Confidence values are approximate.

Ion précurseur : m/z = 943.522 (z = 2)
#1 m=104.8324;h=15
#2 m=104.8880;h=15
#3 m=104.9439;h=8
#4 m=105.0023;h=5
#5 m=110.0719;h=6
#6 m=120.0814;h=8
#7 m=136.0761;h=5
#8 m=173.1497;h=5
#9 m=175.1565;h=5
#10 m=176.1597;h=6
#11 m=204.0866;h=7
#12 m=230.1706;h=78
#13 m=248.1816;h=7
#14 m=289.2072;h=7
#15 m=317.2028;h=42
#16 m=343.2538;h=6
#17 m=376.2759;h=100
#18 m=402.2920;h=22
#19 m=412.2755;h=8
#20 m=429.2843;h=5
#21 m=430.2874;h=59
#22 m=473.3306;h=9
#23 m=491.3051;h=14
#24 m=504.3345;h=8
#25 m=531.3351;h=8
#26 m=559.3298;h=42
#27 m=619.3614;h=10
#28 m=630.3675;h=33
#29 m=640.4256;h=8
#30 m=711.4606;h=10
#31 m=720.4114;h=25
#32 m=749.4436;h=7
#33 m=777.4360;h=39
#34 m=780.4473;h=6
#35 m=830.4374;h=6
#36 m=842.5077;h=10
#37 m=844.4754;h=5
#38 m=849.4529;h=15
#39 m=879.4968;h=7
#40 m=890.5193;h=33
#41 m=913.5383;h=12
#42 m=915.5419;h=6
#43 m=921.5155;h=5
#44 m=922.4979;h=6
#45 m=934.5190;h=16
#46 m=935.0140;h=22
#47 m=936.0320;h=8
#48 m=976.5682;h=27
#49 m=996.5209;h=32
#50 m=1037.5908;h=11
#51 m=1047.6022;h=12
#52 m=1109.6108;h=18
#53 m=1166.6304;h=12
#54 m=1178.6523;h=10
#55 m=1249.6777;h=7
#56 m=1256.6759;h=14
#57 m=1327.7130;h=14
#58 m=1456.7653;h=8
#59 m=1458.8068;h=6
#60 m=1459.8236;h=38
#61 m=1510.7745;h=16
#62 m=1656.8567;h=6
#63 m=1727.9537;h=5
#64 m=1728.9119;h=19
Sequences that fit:
#1 (tmt)-SLEAFIFETQDK(tmt) [99%]
Bond coverage: 11 of 11
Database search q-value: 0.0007
From protein: Hypoxia up-regulated protein 1 (Hyou1, Q63617)
Residues: 742-753
Species: Rattus norvegicus
Observed mass: 1885.029 Da
Fragment annotation: {"y1": 376.28, "tag ion": 230.17, "b2": 430.29, "b3": 559.33, "b1": 317.20, "b5": 777.44, "b4": 630.37, "b6": 890.52, "y6": 996.52, "y4": 720.41, "a2": 402.29, "parent-NH3^2+": 935.01, "y7": 1109.61, "parent-H2O^2+": 934.52, "b11": 1510.77, "y5": 849.45, "y9": 1327.71, "y2": 491.31, "y8": 1256.68, "b8": 1166.63, "b7": 1037.59, "y3": 619.36, "immonium F": 120.08, "b2-H2O": 412.28, "a3": 531.34, "y10": 1456.77, "a5": 749.44, "b9-H2O": 1249.68, "a1": 289.21}

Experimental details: Sample origin: Rattus norvegicus. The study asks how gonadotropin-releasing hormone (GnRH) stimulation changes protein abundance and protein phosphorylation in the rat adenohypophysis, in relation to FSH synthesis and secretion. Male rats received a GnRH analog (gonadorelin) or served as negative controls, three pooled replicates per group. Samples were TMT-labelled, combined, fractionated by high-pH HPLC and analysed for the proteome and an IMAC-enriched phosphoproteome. Recorded for this sample: material: adenohypophysis; multiplexed conditions: negative control and GnRH (gonadorelin) treated. Digestion was done with trypsin. Fragment spectra were generated by HCD and measured on Q Exactive HF.